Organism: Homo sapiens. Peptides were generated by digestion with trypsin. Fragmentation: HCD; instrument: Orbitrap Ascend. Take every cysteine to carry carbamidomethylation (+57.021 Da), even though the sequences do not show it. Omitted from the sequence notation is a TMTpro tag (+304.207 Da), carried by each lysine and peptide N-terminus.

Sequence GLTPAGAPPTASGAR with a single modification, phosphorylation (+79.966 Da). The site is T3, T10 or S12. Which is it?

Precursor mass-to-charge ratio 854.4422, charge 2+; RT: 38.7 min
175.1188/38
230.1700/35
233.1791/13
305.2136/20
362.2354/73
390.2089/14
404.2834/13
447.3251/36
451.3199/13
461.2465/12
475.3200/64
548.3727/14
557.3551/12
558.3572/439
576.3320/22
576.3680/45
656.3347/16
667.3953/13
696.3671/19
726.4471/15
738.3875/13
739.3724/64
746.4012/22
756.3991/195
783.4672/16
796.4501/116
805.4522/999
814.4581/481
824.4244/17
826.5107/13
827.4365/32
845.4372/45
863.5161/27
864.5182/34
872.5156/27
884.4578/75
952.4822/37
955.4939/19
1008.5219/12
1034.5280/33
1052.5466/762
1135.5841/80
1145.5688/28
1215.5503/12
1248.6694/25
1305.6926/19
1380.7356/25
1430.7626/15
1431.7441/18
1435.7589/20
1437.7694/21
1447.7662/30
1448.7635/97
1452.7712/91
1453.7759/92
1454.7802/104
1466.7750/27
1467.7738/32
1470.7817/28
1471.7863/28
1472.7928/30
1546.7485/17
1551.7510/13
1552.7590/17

The peptide is GLT(ph)PAGAPPTASGAR, with the modification on T3. The evidence from y8 at 756.3991, y10 at 884.4578 and y12 at 1052.5466 fits T3 and not T10. T3 fits y8 at 756.3991, y10 at 884.4578 and y12 at 1052.5466; the alternative, S12, fails to.

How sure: 99%
Interpreted peaks: 175.1188 (y1); 390.2089 (y4); 461.2465 (y5); 756.3991 (y8); 827.4365 (y9); 884.4578 (y10); 955.4939 (y11); 1052.5466 (y12); 362.2354 (b1); 475.3200 (b2); 656.3347 (b3); 824.4244 (b5); 952.4822 (b7); 738.3875 (y8-H2O); 739.3724 (y8-NH3); 1034.5280 (y12-H2O); 1135.5841 (y13-H3PO4); 1215.5503 (y13-H2O); 1248.6694 (y14-H3PO4); 558.3572 (b3-H3PO4); 726.4471 (b5-H3PO4); 783.4672 (b6-H3PO4); 447.3251 (a2); 805.4522 (parent-H3PO4²⁺); 845.4372 (parent-H2O²⁺); 305.2136 (intact tag)